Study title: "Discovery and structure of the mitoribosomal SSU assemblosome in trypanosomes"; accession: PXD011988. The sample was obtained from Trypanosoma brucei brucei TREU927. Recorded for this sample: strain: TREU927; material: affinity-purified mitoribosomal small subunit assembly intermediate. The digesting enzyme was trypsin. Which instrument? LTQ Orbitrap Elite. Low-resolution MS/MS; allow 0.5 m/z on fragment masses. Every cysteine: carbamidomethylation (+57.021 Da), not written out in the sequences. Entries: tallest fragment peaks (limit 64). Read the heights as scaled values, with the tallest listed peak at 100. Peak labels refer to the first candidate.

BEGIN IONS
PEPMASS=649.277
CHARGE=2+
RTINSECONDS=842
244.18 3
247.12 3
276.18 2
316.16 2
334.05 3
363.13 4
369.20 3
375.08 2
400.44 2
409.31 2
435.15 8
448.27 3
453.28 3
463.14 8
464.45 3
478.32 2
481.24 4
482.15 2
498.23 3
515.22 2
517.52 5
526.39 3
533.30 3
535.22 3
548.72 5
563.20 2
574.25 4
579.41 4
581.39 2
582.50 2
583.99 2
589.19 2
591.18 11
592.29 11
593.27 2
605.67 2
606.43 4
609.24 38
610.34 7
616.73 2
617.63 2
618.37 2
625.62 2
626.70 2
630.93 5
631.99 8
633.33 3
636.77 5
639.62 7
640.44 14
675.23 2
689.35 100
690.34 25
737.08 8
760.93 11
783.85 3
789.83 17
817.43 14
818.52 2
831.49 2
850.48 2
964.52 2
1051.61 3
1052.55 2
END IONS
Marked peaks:
* 247.12 = b(2)
* 334.05 = b(3)
* 448.27 = y(4)
* 453.28 = a(4)
* 463.14 = b(4)-H2O
* 481.24 = b(4)
* 526.39 = y(10)^2
* 535.22 = y(5)
* 574.25 = y(6)-H2O
* 591.18 = b(5)-H2O
* 609.24 = b(5)
* 610.34 = b(5) M+1
* 640.44 = prec-H2O^2
* 689.35 = y(7)
* 690.34 = y(7) M+1
* 817.43 = y(8)
* 818.52 = y(8) M+1
* 964.52 = y(9)
* 1051.61 = y(10)
Candidates:
1) MDSFQPGSDSAR (99%)
Molecular formula: C52H80N16O21S
Matched intensity: 60%
Bond coverage: 6 of 11
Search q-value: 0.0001
Source protein: Multifunctional fusion protein (Tb10.70.4280, Q38BS5)